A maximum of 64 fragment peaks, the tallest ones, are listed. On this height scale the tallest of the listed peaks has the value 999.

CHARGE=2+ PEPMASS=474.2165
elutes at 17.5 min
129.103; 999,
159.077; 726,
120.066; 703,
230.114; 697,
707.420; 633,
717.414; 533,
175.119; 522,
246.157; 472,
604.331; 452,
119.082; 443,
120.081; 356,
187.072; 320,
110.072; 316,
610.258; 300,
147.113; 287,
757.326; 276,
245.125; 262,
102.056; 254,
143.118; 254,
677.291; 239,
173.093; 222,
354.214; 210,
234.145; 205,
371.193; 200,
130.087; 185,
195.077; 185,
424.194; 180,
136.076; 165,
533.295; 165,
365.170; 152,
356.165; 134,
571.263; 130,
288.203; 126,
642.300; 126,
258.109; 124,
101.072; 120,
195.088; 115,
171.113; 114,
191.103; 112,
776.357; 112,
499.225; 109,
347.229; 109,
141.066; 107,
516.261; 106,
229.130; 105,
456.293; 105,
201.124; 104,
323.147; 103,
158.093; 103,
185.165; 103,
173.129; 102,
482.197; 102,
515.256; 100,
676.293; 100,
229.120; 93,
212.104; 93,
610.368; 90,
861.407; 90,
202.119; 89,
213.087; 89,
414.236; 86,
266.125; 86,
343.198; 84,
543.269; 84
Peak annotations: [(120.066, "y1 +T"), (191.103, "y2 +A"), (187.072, "b2 +DA"), (482.197, "b5 +TGH"), (610.258, "b6 +Q"), (757.326, "b7 +F"), (102.056, "y1-H2O"), (173.093, "y2-H2O"), (642.300, "y6-H2O"), (159.077, "a2"), (212.104, "ATG-H2O internal"), (230.114, "ATG internal"), (323.147, "GHQ internal"), (424.194, "TGHQ internal"), (101.072, "immonium Q"), (110.072, "immonium H"), (120.081, "immonium F")]
What it could be:
* DATGHQFAT (0.99)
Molecular formula: C40H58N12O15 | Calculated monoisotopic mass: 946.4145 Da | Mass error: +4.2 ppm | Matched intensity: 35% | Cleavages seen: 5 of 8 | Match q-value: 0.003 | Protein match: 40S ribosomal protein S4 (LOC116290685, A0A6P8HDA6) | Location: 240-248 | Precursor neutral mass: 946.418 Da

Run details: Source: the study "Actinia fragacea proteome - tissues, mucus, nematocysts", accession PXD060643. The origin of the sample is Actinia fragacea. Experimental condition: extract: SDT buffer protein extract, trypsin digest. Enzyme used for proteolysis: trypsin. Fragmentation by HCD; spectra measured on Q Exactive HF.